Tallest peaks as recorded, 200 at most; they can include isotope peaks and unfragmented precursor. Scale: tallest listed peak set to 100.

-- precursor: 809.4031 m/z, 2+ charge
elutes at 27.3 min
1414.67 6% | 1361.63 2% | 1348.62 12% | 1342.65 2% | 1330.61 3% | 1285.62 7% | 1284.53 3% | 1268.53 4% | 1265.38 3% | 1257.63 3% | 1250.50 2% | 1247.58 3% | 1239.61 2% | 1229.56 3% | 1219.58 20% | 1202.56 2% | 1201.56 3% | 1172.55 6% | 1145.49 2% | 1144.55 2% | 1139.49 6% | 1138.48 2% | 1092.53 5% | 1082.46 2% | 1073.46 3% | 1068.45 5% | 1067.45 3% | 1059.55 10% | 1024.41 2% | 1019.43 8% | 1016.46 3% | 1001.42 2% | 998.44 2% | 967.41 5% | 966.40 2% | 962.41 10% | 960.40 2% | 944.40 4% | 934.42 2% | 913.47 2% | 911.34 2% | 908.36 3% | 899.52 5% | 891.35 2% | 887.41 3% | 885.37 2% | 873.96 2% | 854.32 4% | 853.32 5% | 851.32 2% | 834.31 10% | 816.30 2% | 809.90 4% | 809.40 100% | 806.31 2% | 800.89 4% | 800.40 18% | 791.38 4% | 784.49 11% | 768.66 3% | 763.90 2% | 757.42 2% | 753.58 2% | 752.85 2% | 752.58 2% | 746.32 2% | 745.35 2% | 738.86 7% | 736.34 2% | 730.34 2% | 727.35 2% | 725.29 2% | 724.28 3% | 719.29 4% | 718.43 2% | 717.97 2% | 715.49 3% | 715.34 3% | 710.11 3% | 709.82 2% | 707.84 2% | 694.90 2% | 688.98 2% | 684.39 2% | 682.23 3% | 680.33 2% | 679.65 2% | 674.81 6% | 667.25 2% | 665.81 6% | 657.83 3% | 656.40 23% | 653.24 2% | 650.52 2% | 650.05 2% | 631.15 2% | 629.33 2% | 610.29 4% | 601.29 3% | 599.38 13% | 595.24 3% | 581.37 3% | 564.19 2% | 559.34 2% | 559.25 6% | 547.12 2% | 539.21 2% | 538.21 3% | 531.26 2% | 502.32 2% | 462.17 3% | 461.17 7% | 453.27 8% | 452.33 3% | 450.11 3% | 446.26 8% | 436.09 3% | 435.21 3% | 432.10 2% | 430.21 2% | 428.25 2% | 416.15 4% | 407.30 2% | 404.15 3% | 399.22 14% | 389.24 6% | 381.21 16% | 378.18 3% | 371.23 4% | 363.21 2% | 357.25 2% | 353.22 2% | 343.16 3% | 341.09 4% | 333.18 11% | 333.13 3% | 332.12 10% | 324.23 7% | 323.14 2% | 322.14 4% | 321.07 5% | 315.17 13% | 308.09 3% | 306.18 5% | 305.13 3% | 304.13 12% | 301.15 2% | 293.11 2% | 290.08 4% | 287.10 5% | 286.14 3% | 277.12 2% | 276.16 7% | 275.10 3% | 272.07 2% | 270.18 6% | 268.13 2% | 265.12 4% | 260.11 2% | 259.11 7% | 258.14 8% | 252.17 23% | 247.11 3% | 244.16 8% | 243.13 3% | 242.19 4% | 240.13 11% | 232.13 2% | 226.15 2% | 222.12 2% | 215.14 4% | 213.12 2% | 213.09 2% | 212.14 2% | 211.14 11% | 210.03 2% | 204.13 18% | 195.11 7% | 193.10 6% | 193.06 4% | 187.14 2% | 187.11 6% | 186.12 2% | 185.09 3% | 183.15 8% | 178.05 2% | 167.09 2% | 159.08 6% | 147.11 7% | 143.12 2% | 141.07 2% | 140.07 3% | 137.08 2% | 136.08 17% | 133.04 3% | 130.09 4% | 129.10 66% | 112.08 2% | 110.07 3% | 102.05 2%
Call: KELENMC[+57.0215]NPIIT[+27.9949]K
ID confidence: 0.40
Fragment assignments:
102.05,E immonium
129.10,y1-H2O
130.09,y1-NH3
133.04,C(cam) immonium
147.11,y1
240.13,b2-H2O
258.14,b2
276.16,y2
353.22,b3-H2O
371.23,b3
389.24,y3
502.32,y4
581.37,y5-H2O
599.38,y5
736.34,b12++
745.35,b6
800.40,parent-H2O++
800.89,parent-H2O++ 13C
809.40,parent++
809.90,parent++ 13C
1001.42,b8-H2O
1019.43,b8
1229.56,b10
1247.58,y10
1342.65,b11

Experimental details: Sampled organism(s): Mus musculus. The sample: material: keratinocytes; genotype: Cre-inducible TurboID-MAP3K1 transgenic. The protease used was trypsin. MS2 spectra: HCD, acquired on Orbitrap Eclipse.